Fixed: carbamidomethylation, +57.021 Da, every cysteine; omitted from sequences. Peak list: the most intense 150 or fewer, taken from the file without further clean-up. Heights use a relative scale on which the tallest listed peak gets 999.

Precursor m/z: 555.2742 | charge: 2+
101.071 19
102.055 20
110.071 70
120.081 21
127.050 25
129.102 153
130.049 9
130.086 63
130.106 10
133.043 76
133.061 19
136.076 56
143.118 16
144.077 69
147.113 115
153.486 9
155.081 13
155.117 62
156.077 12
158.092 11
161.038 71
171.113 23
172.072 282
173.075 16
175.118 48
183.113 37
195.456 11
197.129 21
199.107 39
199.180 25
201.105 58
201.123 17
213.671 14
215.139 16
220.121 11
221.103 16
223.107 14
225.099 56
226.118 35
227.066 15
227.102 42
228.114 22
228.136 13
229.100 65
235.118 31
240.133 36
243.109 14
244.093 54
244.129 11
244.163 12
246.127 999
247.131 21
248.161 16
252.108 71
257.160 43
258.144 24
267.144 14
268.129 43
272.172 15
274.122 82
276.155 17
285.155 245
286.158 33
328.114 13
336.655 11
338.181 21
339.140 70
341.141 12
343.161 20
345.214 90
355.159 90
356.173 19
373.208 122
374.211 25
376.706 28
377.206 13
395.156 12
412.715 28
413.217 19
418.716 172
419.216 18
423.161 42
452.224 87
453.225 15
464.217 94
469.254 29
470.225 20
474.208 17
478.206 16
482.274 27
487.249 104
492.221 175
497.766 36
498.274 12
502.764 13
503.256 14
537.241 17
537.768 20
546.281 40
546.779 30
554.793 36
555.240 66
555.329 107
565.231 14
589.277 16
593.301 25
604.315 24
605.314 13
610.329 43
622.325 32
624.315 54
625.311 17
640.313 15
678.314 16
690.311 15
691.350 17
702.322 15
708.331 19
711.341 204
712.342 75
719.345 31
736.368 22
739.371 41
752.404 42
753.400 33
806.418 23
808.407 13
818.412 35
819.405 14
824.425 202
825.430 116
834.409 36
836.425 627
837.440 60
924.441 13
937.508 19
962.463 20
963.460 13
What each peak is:
ion	m/z
y1 +K	147.113
y2 +T	248.161
y3 +P	345.214
y4 +H	482.274
y5 +Q	610.329
y6 +E	739.371
y7 +P	836.425
y7(2+)	418.716
b2 +CI	274.122
y1-H2O	129.102
y1-NH3	130.086
y5-NH3	593.301
y7-H2O	818.412
y7-NH3	819.405
a1	133.043
a2	246.127
internal PEQ	355.159
internal PEQH	492.221
internal PEQHP	589.277
Imm-Q	101.071
Imm-E	102.055
Imm-H	110.071
y1-H2O isotope	130.106
a2 isotope	247.131
y7(2+) isotope	419.216
Sequence: CIPEQHPTK 99%
Mods: only the fixed ones; Molecular formula: C47H76N14O15S; Calculated mass: 1108.5335 Da; Error: +0.3 ppm; Cleavages seen: 7 of 8; Taxon: Mus musculus

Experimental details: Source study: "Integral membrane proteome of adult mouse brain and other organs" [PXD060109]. Sample source (organism): Mus musculus. Recorded for this sample: genotype: wild type; material: intestine; extract: integral membrane fraction (carbonate-extracted); time: adult. Protein cleavage by trypsin.